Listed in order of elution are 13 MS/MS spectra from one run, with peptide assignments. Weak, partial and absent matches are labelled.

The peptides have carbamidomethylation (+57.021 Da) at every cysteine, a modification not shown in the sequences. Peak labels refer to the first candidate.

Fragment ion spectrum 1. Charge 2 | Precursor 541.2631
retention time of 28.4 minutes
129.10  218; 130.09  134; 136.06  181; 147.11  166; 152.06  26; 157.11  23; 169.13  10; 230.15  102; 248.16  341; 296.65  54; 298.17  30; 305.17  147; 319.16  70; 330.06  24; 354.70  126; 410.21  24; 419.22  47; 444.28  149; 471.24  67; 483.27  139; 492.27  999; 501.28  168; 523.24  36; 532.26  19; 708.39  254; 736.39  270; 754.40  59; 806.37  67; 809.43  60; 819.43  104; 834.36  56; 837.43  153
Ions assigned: y1-H2O 129.10, y1-NH3 130.09, y1 147.11, b2 230.15, y2 248.16, parent-H2O²⁺ 532.26, a7 806.37, b7 834.36
Interpretation: KTLESDCTK, 90%
Mods: only the fixed ones | Formula: C43H76N12O18S | Calculated monoisotopic mass: 1080.5121 Da | Matched intensity: 26% | Source protein: Conserved oligomeric Golgi complex subunit 4 (COG4, Q9H9E3) | Precursor neutral mass: 1080.512 Da | Order taken from the database: K1-T2, L3-C7

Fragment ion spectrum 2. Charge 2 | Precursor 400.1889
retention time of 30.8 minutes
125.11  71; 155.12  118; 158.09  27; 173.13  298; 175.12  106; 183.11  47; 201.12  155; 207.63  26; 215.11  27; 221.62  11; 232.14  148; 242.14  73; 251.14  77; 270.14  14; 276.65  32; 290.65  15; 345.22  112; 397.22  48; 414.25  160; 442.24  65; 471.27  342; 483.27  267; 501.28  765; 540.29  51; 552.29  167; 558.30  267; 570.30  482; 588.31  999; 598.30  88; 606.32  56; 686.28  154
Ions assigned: y1-NH3 158.09, a2 173.13, y1 175.12, b2-H2O 183.11, b2 201.12, y4-H3PO4²⁺ 207.63, y2-NH3 215.11, y2 232.14, y5-H3PO4²⁺ 251.14, b3-H2O 270.14, y3 345.22, y4-H3PO4 414.25, y5-H3PO4 501.28, y6-H3PO4 588.31, y6 686.28
Interpretation: LSSS[Phospho]LGR, 98%
Mods: phosphorylation on S4 | Formula: C29H55N10O14P | Calculated monoisotopic mass: 798.3637 Da | Matched intensity: 59% | Precursor neutral mass: 798.363 Da | Order taken from the database: S3-S4

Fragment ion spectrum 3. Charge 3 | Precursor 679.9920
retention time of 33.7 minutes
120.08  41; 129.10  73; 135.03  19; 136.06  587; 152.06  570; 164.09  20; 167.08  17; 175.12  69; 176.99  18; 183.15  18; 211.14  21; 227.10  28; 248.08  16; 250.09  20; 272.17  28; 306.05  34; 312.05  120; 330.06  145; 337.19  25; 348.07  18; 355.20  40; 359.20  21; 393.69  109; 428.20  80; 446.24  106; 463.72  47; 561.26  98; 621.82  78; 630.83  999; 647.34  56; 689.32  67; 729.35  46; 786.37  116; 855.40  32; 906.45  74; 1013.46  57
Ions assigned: imm. F 120.08, y1 175.12, y2 272.17, b3-H2O 337.19, b3 355.20, y3 359.20, y7²⁺ 393.69, y8-H3PO4²⁺ 428.20, y4 446.24, y9-H3PO4²⁺ 463.72, y5 561.26, parent-H3PO4³⁺ 647.34, y6 689.32, y14-H3PO4²⁺ 729.35, y7 786.37, y8-H3PO4 855.40, y17-H3PO4²⁺ 906.45, y10-H3PO4 1013.46
Interpretation: KPEKPLFSSAS[Phospho]PQDSSPR, 98%
Mods: phosphorylation on S11 | Formula: C85H137N24O32P | Calculated monoisotopic mass: 2036.9568 Da | Matched intensity: 28% | Source protein: Nuclear factor 1 B-type (NFIB, O00712) | Precursor neutral mass: 2036.954 Da | Order taken from the database: K1-E3, K4-S11

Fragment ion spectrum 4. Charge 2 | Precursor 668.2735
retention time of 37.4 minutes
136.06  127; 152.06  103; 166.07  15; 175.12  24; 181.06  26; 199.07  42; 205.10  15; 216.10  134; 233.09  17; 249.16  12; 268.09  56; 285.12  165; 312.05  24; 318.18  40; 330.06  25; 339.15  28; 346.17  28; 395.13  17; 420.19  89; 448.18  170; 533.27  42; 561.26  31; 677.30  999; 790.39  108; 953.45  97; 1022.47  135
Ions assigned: y1 175.12, b2-NH3 199.07, b2 216.10, b3-H3PO4 285.12, y6²⁺ 339.15, b4-H3PO4 448.18, b5-H3PO4 561.26, y6 677.30, y7 790.39, y8 953.45, y9-H3PO4 1022.47
Interpretation: SQS[Phospho]YIPTSGCR, 99%
Mods: phosphorylation on S3 | Formula: C51H83N16O22PS | Calculated monoisotopic mass: 1334.5326 Da | Matched intensity: 75% | Source protein: Pleckstrin homology domain-containing family A member 2 (PLEKHA2, Q9HB19) | Precursor neutral mass: 1334.532 Da | Order taken from the database: S1-Q2, P6-C10

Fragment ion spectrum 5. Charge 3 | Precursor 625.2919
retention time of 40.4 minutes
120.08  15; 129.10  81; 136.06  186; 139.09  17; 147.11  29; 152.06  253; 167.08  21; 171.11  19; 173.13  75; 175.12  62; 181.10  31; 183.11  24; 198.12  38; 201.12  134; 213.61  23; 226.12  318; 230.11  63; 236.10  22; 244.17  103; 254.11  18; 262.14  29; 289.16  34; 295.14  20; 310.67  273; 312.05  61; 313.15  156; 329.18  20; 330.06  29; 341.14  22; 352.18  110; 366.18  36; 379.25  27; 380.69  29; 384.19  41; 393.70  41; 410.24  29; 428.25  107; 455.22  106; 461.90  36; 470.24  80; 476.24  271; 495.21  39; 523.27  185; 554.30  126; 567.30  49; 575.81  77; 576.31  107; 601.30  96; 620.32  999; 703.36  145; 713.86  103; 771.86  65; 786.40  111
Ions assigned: internal AV 171.11, a2 173.13, y1 175.12, b2-H2O 183.11, internal PQ-CO 198.12, b2 201.12, y3²⁺ 213.61, internal PQ 226.12, internal SAA 230.11, y4²⁺ 262.14, y2 289.16, internal PQS-H2O 295.14, y5²⁺ 310.67, internal PQS 313.15, internal SAAV 329.18, y6-H3PO4²⁺ 352.18, internal PQSA 384.19, internal PQSAA 455.22, y8²⁺ 495.21, y4 523.27, y5 620.32, y6-H3PO4 703.36, y14²⁺ 771.86
Interpretation: LSMPQSAAVSTT[Phospho]PPHNR, 90%; LSMPQSAAVS[Phospho]TTPPHNR, 5%
Mods: phosphorylation on T12 | Formula: C75H125N24O28PS | Calculated monoisotopic mass: 1872.8553 Da | Matched intensity: 57% | Source protein: Ral GTPase-activating protein subunit beta (RALGAPB, Q86X10) | Precursor neutral mass: 1872.854 Da | Order taken from the database: L1-S2, P4-V9, S10-T12

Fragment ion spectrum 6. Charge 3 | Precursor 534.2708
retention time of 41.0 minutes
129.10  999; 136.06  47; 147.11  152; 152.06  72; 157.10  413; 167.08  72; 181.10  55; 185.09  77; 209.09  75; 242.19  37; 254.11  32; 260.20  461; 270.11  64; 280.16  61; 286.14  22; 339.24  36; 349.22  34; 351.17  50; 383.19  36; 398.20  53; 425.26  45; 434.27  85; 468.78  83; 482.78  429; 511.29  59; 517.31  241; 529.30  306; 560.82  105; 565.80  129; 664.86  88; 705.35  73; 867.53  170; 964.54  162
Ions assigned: a2 129.10, y1 147.11, b2 157.10, internal PS-H2O 167.08, internal PS 185.09, y2-H2O 242.19, y2 260.20, internal PGD 270.11, b3 286.14, internal PIK 339.24, b4 383.19, internal KPGD 398.20, y8-H2O²⁺ 425.26, y8²⁺ 434.27, y9-H3PO4²⁺ 468.78, y5-H2O 511.29, y10-H3PO4²⁺ 517.31, y5 529.30, y11-H3PO4²⁺ 560.82, y8 867.53
Interpretation: GVEPSPS[Phospho]PIKPGDIK, 98%
Mods: phosphorylation on S7 | Formula: C68H114N17O25P | Calculated monoisotopic mass: 1599.7909 Da | Matched intensity: 73% | Source protein: Ubiquitin recognition factor in ER-associated degradation protein 1 (UFD1, Q92890) | Precursor neutral mass: 1599.791 Da | Order taken from the database: G1-V2, S5-S7, P8-K10, P11-D13

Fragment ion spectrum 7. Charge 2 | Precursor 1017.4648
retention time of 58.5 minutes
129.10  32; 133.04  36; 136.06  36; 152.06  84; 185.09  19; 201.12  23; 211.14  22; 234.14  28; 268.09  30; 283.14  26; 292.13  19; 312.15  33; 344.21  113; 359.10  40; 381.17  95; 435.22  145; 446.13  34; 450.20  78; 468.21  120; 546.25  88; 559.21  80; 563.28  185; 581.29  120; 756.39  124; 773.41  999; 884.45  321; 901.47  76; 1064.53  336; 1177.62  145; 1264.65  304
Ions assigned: y1-H2O 129.10, imm. C(cam) 133.04, b2 201.12, internal PL 211.14, y2 234.14, internal YQ 292.13, y4 435.22, y5-NH3 546.25, b5-H3PO4 559.21, y5 563.28, y7-NH3 756.39, y7 773.41, y8-NH3 884.45, y8 901.47, y9 1064.53, y10 1177.62, y11 1264.65
Interpretation: LSCS[Phospho]ELSLYQPLQNSSK, 95%; LS[Phospho]CSELSLYQPLQNSSK, 5%
Mods: phosphorylation on S4 | Formula: C83H137N22O33PS | Calculated monoisotopic mass: 2032.9177 Da | Matched intensity: 78% | Source protein: Tyrosine-protein phosphatase non-receptor type 13 (PTPN13, Q12923) | Precursor neutral mass: 2032.915 Da | Order taken from the database: L1-S2, C3-L6, P11-L12, N14-S15, S16-K17

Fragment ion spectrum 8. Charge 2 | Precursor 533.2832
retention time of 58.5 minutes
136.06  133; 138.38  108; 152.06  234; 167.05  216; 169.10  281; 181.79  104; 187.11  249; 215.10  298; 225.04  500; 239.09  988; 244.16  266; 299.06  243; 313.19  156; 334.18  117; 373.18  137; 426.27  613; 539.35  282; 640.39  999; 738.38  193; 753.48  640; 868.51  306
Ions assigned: a2 187.11, b2 215.10, y2 244.16, y3-H3PO4 313.19, y4-H3PO4 426.27, y5-H3PO4 539.35, y6-H3PO4 640.39, y6 738.38, y7-H3PO4 753.48, y8-H3PO4 868.51
Interpretation: VDLTLLS[Phospho]PK, 99%
Mods: phosphorylation on S7 | Formula: C45H81N10O17P | Calculated monoisotopic mass: 1064.5519 Da | Matched intensity: 57% | Source protein: Isoform 4 of Microtubule-associated protein 4 (MAP4, P27816-4) | Precursor neutral mass: 1064.552 Da | Order taken from the database: V1-D2, T4-S7, P8-K9

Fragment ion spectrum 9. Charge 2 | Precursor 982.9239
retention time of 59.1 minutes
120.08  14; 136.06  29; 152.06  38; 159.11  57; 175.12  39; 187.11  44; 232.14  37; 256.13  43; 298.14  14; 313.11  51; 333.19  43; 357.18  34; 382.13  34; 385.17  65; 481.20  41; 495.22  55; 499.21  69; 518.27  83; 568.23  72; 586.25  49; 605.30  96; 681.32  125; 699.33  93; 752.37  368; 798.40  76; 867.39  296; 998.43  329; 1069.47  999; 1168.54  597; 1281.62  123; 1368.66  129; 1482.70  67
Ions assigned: imm. F 120.08, a2 159.11, y1 175.12, b2 187.11, y2 232.14, b3-H3PO4 256.13, y3 333.19, b4-H3PO4 385.17, b5-H3PO4 499.21, y5 518.27, b6-H3PO4 586.25, y6 605.30, b7-H3PO4 699.33, y7 752.37, b8-H3PO4 798.40, y8 867.39, y9 998.43, y10 1069.47, y11 1168.54, y12 1281.62, y13 1368.66, y14 1482.70
Interpretation: SVS[Phospho]ENSLVAMDFSGQTGR, 95%
Mods: phosphorylation on S3 | Formula: C77H126N23O33PS | Calculated monoisotopic mass: 1963.8347 Da | Matched intensity: 88% | Source protein: Growth factor receptor-bound protein 10 (GRB10, Q13322) | Precursor neutral mass: 1963.833 Da | Order taken from the database: S1-V2, S3-E4, G14-Q15

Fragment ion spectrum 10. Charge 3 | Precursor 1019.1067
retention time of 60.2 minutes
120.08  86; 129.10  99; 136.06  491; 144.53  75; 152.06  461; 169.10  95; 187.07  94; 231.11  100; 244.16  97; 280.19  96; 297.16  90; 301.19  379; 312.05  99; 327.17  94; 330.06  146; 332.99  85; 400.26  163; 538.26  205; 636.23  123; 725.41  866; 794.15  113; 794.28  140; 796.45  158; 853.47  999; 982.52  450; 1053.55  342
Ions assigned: y1-H2O 129.10, internal AP 169.10, internal DA 187.07, y2 244.16, y3 301.19, b4-H3PO4 327.17, y4 400.26, b6-H3PO4 636.23, y7 725.41, y8 796.45, y9 853.47, y10 982.52, y11 1053.55
Interpretation: TGS[Phospho]VQT[Phospho]PPDLESSEEVDAAEGAPEVVGPK, 40%; T[Phospho]GSVQT[Phospho]PPDLESSEEVDAAEGAPEVVGPK, 30%; something unlisted, 30%
Precursor neutral mass: 3054.298 Da

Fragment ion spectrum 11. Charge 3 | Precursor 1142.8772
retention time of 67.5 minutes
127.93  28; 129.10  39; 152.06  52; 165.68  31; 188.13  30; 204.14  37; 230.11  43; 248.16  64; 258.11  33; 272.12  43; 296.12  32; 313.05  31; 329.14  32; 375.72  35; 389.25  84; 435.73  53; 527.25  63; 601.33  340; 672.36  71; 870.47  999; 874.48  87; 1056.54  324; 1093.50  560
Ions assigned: internal TQ 230.11, internal QE 258.11, internal EAA 272.12, internal QEA 329.14, y3 389.25, y8²⁺ 435.73, internal PDSQV 527.25, y5 601.33, y6 672.36, y8 870.47, y9 1056.54
Interpretation: HNT[Phospho]PSLLEAALTQEASTPDSQVWPTAPDITR, 20%; HNTPSLLEAALTQEAST[Phospho]PDSQVWPTAPDITR, 15%; HNTPS[Phospho]LLEAALTQEASTPDSQVWPTAPDITR, 5%; HNTPSLLEAALTQEASTPDS[Phospho]QVWPTAPDITR, 5%; something unlisted, 55%
Precursor neutral mass: 3425.610 Da

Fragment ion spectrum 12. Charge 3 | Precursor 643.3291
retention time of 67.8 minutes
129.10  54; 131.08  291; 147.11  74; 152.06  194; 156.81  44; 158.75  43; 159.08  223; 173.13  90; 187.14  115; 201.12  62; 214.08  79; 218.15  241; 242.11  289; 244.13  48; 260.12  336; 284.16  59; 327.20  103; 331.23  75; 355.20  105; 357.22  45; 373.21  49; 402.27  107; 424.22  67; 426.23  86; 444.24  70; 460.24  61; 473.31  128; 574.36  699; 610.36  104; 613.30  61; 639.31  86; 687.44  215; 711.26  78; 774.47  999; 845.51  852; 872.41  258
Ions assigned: y1-H2O 129.10, a2 131.08, y1 147.11, b2 159.08, y2-NH3 201.12, y2 218.15, b3-H2O 242.11, internal TAA 244.13, b3 260.12, internal AALA 327.20, y3 331.23, b4-H2O 355.20, b4 373.21, y4 402.27, b5 460.24, y5 473.31, y6 574.36, y7 687.44, y8 774.47, y9 845.51, b10-H3PO4 872.41
Interpretation: SATLSGS[Phospho]ATNLASLTAALAK, 60%; SATLSGSAT[Phospho]NLASLTAALAK, 30%; SATLS[Phospho]GSATNLASLTAALAK, 5%
Source protein: Kinesin-like protein KIF13B (KIF13B, Q9NQT8) | Precursor neutral mass: 1926.965 Da

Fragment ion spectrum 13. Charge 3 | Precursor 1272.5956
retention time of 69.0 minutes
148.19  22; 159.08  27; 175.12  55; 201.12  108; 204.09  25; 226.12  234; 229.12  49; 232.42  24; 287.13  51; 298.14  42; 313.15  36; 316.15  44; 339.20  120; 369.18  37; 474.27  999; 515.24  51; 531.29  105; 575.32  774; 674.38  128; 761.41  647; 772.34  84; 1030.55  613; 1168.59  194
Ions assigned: internal SA 159.08, y1 175.12, a2 201.12, internal PQ 226.12, b2 229.12, internal SAQ 287.13, b3-H2O 298.14, internal SPQ 313.15, b3 316.15, internal PQL 339.20, b4-H2O 369.18, y4 474.27, b5 515.24, y5 575.32, y6 674.38, y7 761.41, b8 772.34, y10 1030.55
Interpretation: DISAQEGASPASLMAMGTTSPQLSLSSS[Phospho]PTASVTPTTR, 50%; DISAQEGASPASLMAMGTTSPQLSLS[Phospho]SSPTASVTPTTR, 10%; DISAQEGASPASLMAMGTTSPQLSLSS[Phospho]SPTASVTPTTR, 10%; DISAQEGASPASLMAMGTTS[Phospho]PQLSLSSSPTASVTPTTR, 5%; something unlisted, 25%
Precursor neutral mass: 3814.765 Da

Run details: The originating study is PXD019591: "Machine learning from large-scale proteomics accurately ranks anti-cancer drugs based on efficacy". The analysed material came from Homo sapiens. Sample conditions: material: cancer cell line. Digestion of the proteins employed trypsin. Tandem mass spectra were obtained on Q Exactive Plus.